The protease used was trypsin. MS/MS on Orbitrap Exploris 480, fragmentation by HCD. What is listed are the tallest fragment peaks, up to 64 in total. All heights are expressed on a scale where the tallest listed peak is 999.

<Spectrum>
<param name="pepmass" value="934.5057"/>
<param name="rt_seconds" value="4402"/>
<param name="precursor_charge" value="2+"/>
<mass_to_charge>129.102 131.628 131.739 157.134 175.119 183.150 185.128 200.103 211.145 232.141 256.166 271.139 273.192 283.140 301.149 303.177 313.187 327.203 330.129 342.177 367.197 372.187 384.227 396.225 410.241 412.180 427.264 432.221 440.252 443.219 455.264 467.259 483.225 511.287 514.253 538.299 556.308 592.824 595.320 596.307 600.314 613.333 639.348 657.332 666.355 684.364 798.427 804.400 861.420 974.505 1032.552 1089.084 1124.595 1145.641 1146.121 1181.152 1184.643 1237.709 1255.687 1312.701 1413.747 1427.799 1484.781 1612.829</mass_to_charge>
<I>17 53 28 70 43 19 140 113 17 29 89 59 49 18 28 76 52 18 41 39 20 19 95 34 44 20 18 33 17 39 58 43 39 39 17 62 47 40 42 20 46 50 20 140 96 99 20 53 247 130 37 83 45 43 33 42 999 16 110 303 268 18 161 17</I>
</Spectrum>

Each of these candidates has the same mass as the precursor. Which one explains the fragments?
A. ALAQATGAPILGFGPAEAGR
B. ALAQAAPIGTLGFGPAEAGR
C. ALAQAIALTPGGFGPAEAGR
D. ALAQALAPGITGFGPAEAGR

The answer is A.

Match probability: 0.99
Fragment annotation:
m/z 157.134: a2
m/z 175.119: y1
m/z 183.150: PI-CO internal
m/z 185.128: b2
m/z 200.103: AQ internal
m/z 211.145: PI internal
m/z 232.141: y2
m/z 256.166: b3
m/z 271.139: AQA internal
m/z 283.140: QAT-H2O internal
m/z 301.149: QAT internal
m/z 303.177: y3
m/z 313.187: LAQ internal
m/z 367.197: b4-NH3
m/z 372.187: AQAT internal
m/z 384.227: b4
m/z 427.264: a5
m/z 432.221: y4
m/z 455.264: b5
m/z 538.299: b6-H2O
m/z 556.308: b6
m/z 592.824: y12++
m/z 595.320: b7-H2O
m/z 596.307: b7-NH3
m/z 600.314: y6
m/z 613.333: b7
m/z 657.332: y7
m/z 666.355: b8-H2O
m/z 684.364: b8
m/z 804.400: y8
m/z 861.420: y9
m/z 974.505: y10
m/z 1184.643: y12
m/z 1255.687: y13
m/z 1312.701: y14
m/z 1413.747: y15
m/z 1484.781: y16